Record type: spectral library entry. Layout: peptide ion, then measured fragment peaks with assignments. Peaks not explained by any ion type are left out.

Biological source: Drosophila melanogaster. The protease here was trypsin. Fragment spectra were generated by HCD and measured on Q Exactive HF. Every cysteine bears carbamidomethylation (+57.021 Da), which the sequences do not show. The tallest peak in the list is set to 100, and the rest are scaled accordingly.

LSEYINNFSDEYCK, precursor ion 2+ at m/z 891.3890
[129.102,41%] <y1-H2O>
[130.087,20%] <y1-NH3>
[136.076,100%] <immonium Y>
[147.113,61%] <y1>
[173.129,27%] <a2>
[183.113,66%] <b2-H2O>
[201.123,34%] <b2>
[307.143,38%] <y2>
[312.156,72%] <b3-H2O>
[330.166,28%] <b3>
[380.147,34%] <internal SEY>
[463.197,21%] <internal NNFS>
[465.233,22%] <a4>
[470.204,55%] <y3>
[493.230,40%] <b4>
[599.253,27%] <y4>
[714.281,21%] <y5>
[801.304,31%] <y6>
[948.369,26%] <y7>
[1176.465,96%] <y9>
[1289.554,35%] <y10>
Match probability: 99%

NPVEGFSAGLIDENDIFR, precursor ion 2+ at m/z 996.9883
[169.133,22%] <internal PV-CO>
[175.119,22%] <y1>
[184.108,6%] <a2>
[195.076,16%] <b2-NH3>
[197.128,14%] <internal PV>
[201.123,3%] <internal VE-CO>
[212.103,42%] <b2>
[216.098,2%] <internal SAG>
[229.118,5%] <internal VE>
[242.149,9%] <internal AGL>
[293.160,38%] <b3-H2O>
[294.143,74%] <b3-NH3>
[305.157,4%] <y2-NH3>
[311.171,82%] <b3>
[322.185,13%] <y2>
[326.171,19%] <internal PVE>
[383.192,11%] <internal PVEG>
[412.215,3%] <a4>
[421.171,4%] <internal EGFS>
[423.185,19%] <b4-NH3>
[435.272,32%] <y3>
[440.212,25%] <b4>
[479.223,3%] <b5-H2O>
[480.207,25%] <b5-NH3>
[497.233,14%] <b5>
[530.261,5%] <internal PVEGF>
[550.294,4%] <y4>
[616.308,12%] <a6>
[617.296,3%] <internal PVEGFS>
[627.277,6%] <b6-NH3>
[644.299,15%] <b6>
[664.340,16%] <y5>
[713.323,4%] <b7-H2O>
[731.339,4%] <b7>
[784.358,3%] <b8-H2O>
[793.386,59%] <y6>
[908.410,42%] <y7>
[972.475,3%] <b10>
[1021.500,42%] <y8>
[1134.574,19%] <y9>
[1174.558,4%] <y10-NH3>
[1191.602,100%] <y10>
[1262.643,54%] <y11>
[1331.641,3%] <y12-H2O>
[1332.637,4%] <y12-NH3>
[1349.668,96%] <y12>
[1496.742,27%] <y13>
[1536.709,3%] <y14-NH3>
[1553.762,99%] <y14>
[1664.782,19%] <y15-H2O>
[1682.797,79%] <y15>
[1781.851,11%] <y16>
Match probability: 99%